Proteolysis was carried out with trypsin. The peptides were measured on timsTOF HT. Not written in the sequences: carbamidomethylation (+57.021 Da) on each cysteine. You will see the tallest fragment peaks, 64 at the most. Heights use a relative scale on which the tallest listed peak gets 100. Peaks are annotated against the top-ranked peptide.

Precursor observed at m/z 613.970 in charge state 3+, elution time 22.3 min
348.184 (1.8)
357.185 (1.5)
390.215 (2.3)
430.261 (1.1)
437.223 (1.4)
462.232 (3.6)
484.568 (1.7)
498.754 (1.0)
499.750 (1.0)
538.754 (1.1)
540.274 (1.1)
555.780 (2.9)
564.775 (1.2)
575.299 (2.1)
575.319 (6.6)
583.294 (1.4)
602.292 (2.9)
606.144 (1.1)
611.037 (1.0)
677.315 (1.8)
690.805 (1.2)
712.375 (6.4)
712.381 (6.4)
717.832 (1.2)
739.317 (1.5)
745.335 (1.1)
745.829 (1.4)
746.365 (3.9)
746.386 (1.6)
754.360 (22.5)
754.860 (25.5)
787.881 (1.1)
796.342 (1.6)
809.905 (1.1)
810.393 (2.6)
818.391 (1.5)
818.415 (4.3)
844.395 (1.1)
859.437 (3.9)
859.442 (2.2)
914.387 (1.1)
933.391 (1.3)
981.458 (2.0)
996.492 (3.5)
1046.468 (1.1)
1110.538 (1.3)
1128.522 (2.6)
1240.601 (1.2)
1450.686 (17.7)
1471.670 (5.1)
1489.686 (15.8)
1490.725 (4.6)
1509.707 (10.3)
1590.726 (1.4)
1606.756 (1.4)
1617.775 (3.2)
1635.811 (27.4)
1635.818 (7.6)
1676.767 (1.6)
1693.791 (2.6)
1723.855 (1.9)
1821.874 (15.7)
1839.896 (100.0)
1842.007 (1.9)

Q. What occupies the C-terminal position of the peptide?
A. Lysine, i.e. K.

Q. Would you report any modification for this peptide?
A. No modification to report.

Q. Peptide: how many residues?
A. A total of 17 residues.

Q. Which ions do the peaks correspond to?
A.
348.184 y4
390.215 b4
462.232 y5
498.754 y9²⁺
555.780 y10²⁺
564.775 b10²⁺
575.319 y6
583.294 b6-H2O
677.315 y12²⁺
712.375 y7
739.317 internal PNENHF
745.829 y14-NH3²⁺
754.360 y14²⁺
754.860 y14²⁺ isotope
809.905 y15-NH3²⁺
818.391 y15²⁺
844.395 b8
859.442 y8
981.458 b9
996.492 y9
1110.538 y10
1128.522 b10
1450.686 y13
1489.686 y14-H2O
1606.756 b15
1617.775 y15-H2O
1635.811 y15
1676.767 b16-NH3
1693.791 b16
1839.896 p

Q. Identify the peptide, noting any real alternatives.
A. GFKGPNENHFHINGGSK
Posterior probability: 0.99

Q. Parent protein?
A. Uncharacterized protein (D1632_10705, A0A3M7LBD7), residues 115 to 131.